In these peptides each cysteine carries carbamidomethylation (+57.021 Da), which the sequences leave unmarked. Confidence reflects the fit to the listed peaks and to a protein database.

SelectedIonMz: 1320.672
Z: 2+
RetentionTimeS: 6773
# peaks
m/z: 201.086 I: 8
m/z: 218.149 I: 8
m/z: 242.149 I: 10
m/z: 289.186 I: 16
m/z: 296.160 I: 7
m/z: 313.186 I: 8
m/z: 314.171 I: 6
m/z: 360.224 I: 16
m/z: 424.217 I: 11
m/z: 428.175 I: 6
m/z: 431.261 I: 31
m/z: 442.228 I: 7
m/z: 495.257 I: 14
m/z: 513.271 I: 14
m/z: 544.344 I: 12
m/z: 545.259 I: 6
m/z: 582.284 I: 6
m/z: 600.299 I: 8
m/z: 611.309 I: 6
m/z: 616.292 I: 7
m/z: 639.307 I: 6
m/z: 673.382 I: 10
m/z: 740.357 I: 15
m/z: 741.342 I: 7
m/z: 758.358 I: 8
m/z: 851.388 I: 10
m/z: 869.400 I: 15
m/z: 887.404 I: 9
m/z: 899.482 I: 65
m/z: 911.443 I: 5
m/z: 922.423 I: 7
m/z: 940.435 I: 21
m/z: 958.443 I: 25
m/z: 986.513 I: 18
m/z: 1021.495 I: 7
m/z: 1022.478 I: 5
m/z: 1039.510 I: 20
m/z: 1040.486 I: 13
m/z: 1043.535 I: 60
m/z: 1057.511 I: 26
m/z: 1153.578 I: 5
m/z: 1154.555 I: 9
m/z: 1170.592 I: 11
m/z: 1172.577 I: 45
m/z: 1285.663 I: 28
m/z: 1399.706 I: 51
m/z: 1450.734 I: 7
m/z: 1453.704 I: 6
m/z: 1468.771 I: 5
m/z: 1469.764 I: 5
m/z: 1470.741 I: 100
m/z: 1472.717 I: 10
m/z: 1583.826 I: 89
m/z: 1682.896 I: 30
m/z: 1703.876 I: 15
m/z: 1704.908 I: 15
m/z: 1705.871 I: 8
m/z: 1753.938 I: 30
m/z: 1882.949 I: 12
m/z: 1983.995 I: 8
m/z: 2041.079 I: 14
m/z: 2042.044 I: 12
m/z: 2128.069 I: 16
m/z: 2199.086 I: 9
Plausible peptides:
#1 EALQASGTEAVIANLEGSPEEIAAAAK, probability 99%
PTMs: none
Calculated monoisotopic mass: 2639.3290 Da
Intensity explained: 88%
Bonds covered: 23 of 26
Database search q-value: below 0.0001
Taxon: Bacillus atrophaeus
Peak labels:
218.149 y2
289.186 y3
360.224 y4
431.261 y5
544.344 y6
673.382 y7
899.482 y9
986.513 y10
1043.535 y11
1172.577 y12
1285.663 y13
1399.706 y14
1470.741 y15
1583.826 y16
1682.896 y17
1753.938 y18
1882.949 y19
1983.995 y20
2128.069 y22
2199.086 y23
201.086 b2
314.171 b3
442.228 b4
513.271 b5
600.299 b6
758.358 b8
887.404 b9
958.443 b10
1057.511 b11
1170.592 b12
1468.771 b15
1154.555 y12-H2O
1453.704 y15-NH3
296.160 b3-H2O
424.217 b4-H2O
495.257 b5-H2O
582.284 b6-H2O
639.307 b7-H2O
740.357 b8-H2O
741.342 b8-NH3
869.400 b9-H2O
940.435 b10-H2O
1039.510 b11-H2O
1040.486 b11-NH3
1153.578 b12-NH3
1450.734 b15-H2O
242.149 internal LQ
313.186 internal ALQ
1469.764 b15 iso1

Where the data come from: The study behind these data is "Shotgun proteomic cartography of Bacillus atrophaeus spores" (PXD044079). Sample from Bacillus atrophaeus ATCC 9372. The sample: strain: ATCC 9372; material: spores; extract: SDS-PAGE single band, trypsin digest. Proteins were digested with trypsin. Acquisition instrument: Q Exactive HF.